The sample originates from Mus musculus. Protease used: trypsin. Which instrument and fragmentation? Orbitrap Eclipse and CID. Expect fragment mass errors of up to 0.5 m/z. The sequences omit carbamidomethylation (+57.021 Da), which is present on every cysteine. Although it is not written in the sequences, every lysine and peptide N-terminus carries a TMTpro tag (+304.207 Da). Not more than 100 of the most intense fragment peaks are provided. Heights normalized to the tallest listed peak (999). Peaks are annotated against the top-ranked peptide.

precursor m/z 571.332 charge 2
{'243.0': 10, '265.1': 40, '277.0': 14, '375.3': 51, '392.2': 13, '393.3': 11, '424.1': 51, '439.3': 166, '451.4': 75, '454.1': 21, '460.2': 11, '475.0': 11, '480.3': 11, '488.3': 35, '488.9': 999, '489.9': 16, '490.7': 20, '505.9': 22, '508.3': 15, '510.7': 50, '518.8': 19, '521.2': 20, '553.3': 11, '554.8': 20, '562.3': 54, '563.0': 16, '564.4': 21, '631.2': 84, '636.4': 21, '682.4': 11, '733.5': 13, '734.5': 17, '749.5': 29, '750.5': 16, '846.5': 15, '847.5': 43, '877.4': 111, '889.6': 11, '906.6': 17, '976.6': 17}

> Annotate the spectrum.
265.1: y2
749.5: b4
877.4: b5
375.3: y3-H2O
488.3: y4-H2O
562.3: precursor-H2O^2
750.5: b4 M+1

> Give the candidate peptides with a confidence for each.
SPFLQVF - confident, 99%

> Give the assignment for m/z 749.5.
The peak at m/z 749.5 is the ion b4, which here means the first 4 residues (SPFL), charge 1+.